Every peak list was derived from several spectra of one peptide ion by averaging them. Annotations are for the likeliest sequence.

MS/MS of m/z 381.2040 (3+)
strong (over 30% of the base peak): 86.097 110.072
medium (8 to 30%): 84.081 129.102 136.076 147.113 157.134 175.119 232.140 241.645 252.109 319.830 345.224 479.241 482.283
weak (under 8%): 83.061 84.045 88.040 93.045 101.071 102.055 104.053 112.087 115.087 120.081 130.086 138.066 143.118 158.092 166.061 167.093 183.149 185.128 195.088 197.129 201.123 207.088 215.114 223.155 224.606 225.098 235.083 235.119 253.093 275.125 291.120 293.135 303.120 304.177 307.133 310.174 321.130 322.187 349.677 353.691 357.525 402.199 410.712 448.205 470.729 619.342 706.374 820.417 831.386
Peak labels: 86.097 = L/I immonium, 110.072 = H immonium, 112.087 = R-NH3 immonium, 157.134 = a2, 158.092 = y1-NH3, 175.119 = y1, 185.128 = b2, 207.088 = internal-SH-H2O, 215.114 = y2-NH3, 225.098 = internal-SH, 232.140 = y2, 241.645 = y4++, 252.109 = internal-HN, 275.125 = internal-HH, 304.177 = b3-H2O, 310.174 = y5++, 319.830 = y8+++, 322.187 = b3, 345.224 = y3, 353.691 = y6++, 357.525 = y9+++, 402.199 = y7-NH3++, 410.712 = y7++, 470.729 = y8-NH3++, 479.241 = y8++, 482.283 = y4, 619.342 = y5, 706.374 = y6, 820.417 = y7
Call: ALHNSHHIGR
Conf.: 99%
Calculated mass: 1140.5901 Da | Matched intensity: 71% | Organism: Escherichia coli

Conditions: organism=Escherichia coli. Fragmentation type: HCD.